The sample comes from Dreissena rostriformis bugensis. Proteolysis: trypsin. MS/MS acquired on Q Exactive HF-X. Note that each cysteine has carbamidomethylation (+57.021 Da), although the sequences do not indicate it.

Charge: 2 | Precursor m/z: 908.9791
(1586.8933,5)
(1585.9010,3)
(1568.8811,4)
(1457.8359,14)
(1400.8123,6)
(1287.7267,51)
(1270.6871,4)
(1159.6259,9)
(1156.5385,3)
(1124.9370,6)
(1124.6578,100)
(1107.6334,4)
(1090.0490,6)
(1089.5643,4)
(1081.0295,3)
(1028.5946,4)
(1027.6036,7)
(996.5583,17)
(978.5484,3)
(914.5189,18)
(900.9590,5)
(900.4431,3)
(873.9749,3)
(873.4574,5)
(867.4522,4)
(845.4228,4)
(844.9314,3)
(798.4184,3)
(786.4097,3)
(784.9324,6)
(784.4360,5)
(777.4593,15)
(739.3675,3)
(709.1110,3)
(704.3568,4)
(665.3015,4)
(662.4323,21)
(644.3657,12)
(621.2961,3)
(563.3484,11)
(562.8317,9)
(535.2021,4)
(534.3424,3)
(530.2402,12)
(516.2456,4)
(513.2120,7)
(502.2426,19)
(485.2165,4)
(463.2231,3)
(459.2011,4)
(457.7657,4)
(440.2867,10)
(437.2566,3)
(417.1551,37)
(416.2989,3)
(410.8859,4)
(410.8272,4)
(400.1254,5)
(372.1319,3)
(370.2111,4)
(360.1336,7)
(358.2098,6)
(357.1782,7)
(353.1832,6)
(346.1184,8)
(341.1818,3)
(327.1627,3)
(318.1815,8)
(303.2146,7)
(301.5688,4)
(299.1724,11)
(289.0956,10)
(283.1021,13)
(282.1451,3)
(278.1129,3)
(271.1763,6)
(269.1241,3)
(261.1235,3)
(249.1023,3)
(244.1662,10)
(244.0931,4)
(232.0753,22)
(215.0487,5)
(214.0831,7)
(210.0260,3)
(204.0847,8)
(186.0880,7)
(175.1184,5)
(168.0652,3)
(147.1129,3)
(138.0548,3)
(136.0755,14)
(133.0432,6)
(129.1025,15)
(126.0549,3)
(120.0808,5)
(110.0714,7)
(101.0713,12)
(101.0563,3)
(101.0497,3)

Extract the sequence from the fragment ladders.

Neutral mass 1815.944 Da (precursor m/z 908.9791, 2+).

The y ions, taken from the C-terminus, build up from water plus a proton (19.018):
y1 147.1129: +128.0951 = K
y2 303.2146: +156.1017 = R
y3 416.2989: +113.0843 = L/I
y5 662.4323: +246.1334 = a gap that may be F + V (this step gives no order)
y6 777.4593: +115.0270 = D
y7 914.5189: +137.0596 = H
y8 1027.6036: +113.0847 = L/I
y9 1124.6578: +97.0542 = P
y10 1287.7267: +163.0689 = Y
y11 1400.8123: +113.0856 = L/I
y12 1457.8359: +57.0236 = G
y13 1585.9010: +128.0651 = Q
Spacing between the final y ion and MH+: 231.05 = a gap that may be A + C(+57.02) (this step gives no order)

b series, read from the N-terminus, starting from a proton (1.007):
b2 232.0753: +231.0680 = a gap that may be A + C(+57.02) (this step gives no order)
b3 360.1336: +128.0583 = Q
b4 417.1551: +57.0215 = G
b5 530.2402: +113.0851 = L/I

That gives [231.0680 Da]QGLYPLHD[246.1334 Da]LRK; these steps do not settle the rest. Read L as L or I.

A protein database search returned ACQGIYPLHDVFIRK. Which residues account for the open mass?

The gap of 231.0680 is AC(cam), calculated 231.068.
The gap of 246.1334 is VF, calculated 246.137.
Whole peptide: calculated 1815.945 Da, measured 1815.944.

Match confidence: confident
Fragment annotation:
101.0713,immonium Q
110.0714,immonium H
120.0808,immonium F
129.1025,y1-H2O
133.0432,immonium C(cam)
136.0755,immonium Y
147.1129,y1
186.0880,internal-QG
232.0753,b2
261.1235,internal-YP
289.0956,internal-CQ
299.1724,internal-QGI
303.2146,y2
346.1184,internal-CQG
360.1336,b3
400.1254,b4-NH3
416.2989,y3
417.1551,b4
457.7657,y7^2+
459.2011,internal-CQGI
502.2426,a5
513.2120,b5-NH3
530.2402,b5
562.8317,y9^2+
644.3657,y10^2+
662.4323,y5
777.4593,y6
784.4360,y13-H2O^2+
784.9324,y13-NH3^2+
873.4574,y14^2+
914.5189,y7
1027.6036,y8
1107.6334,y9-NH3
1124.6578,y9
1270.6871,y10-NH3
1287.7267,y10
1400.8123,y11
1457.8359,y12
1568.8811,y13-NH3
1585.9010,y13
1586.8933,y13 M+1